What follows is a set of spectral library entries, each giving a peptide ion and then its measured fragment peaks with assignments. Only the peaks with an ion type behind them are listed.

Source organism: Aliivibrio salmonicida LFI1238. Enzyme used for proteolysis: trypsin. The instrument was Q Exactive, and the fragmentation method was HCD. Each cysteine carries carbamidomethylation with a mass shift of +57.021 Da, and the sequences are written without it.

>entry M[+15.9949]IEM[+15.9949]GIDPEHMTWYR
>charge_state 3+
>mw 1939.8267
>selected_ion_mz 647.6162
mass=136.076;height=27 Imm-Y
mass=175.119;height=29 y1
mass=197.128;height=18 b2-CH4SO
mass=199.108;height=10 int PE-CO
mass=213.087;height=9 int DP
mass=227.103;height=10 int PE
mass=233.132;height=100 a2
mass=261.127;height=28 b2
mass=286.139;height=10 int GID
mass=326.171;height=12 b3-CH4SO
mass=338.182;height=12 y2
mass=364.162;height=9 int PEH
mass=390.169;height=20 b3
mass=447.209;height=37 y6 2+
mass=524.261;height=13 y3
mass=560.256;height=44 y8 2+
mass=617.768;height=14 y9 2+
mass=625.310;height=37 y4
mass=702.821;height=10 y11 2+
mass=756.349;height=36 y5
mass=893.408;height=24 y6
mass=1119.504;height=47 y8
mass=1234.528;height=13 y9
END
Match probability: 99%